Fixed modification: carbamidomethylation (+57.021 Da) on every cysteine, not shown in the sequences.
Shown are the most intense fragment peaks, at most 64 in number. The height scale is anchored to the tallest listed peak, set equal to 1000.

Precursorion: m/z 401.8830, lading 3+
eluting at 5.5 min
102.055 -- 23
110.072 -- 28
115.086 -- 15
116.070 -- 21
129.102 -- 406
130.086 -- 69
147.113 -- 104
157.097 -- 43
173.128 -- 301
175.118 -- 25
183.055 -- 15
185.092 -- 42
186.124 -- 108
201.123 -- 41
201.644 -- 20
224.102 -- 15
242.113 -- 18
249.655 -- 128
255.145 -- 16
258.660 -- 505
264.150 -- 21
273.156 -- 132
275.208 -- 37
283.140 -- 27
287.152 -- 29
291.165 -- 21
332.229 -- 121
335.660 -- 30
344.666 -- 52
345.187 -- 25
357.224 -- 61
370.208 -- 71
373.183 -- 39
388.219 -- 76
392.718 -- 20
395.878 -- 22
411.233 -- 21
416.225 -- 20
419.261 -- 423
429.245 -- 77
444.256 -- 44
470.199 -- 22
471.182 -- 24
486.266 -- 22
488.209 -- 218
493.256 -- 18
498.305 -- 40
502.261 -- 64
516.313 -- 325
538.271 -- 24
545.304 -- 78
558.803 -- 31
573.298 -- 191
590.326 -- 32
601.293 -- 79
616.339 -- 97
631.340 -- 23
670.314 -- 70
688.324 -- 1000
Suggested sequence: SLRSEDPSGKK
P(correct): 99%
PTMs: none | Elemental formula: C49H86N16O19 | Error: +1.4 ppm | Intensity explained: 87% | Cleavages seen: 10 of 10 | Protein match: Atypical kinase COQ8A, mitochondrial (COQ8A, Q8NI60) | Taxon: Homo sapiens | Measured neutral mass: 1202.627 Da
Peak assignments: Imm-E = 102.055; y1-H2O = 129.102; y1-NH3 = 130.086; y1 = 147.113; internal PS-CO = 157.097; a2 = 173.128; internal PS = 185.092; internal GK = 186.124; b2 = 201.123; internal PSG-H2O = 224.102; internal PSG = 242.113; y5-H2O++ = 249.655; internal SGK-H2O = 255.145; y5++ = 258.660; internal SGK = 273.156; y2 = 275.208; b5++ = 287.152; y3 = 332.229; b6-H2O++ = 335.660; b6++ = 344.666; b3 = 357.224; internal PSGK = 370.208; internal RSE = 373.183; precursor-H2O+++ = 395.878; y4 = 419.261; b4 = 444.256; internal LRSE = 486.266; internal RSED = 488.209; y9-H2O++ = 493.256; y5-H2O = 498.305; y9++ = 502.261; y5 = 516.313; a5 = 545.304; y10++ = 558.803; b5 = 573.298; y6 = 631.340; b6-H2O = 670.314; b6 = 688.324

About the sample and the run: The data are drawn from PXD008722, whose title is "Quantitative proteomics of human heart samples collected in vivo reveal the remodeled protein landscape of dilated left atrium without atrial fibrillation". Taxon: Homo sapiens. The sample: material: right atrium biopsy; clinical group: mitral valve regurgitation; fraction: 6. Protein digestion was performed with trypsin. Recorded with HCD fragmentation (instrument: Q Exactive).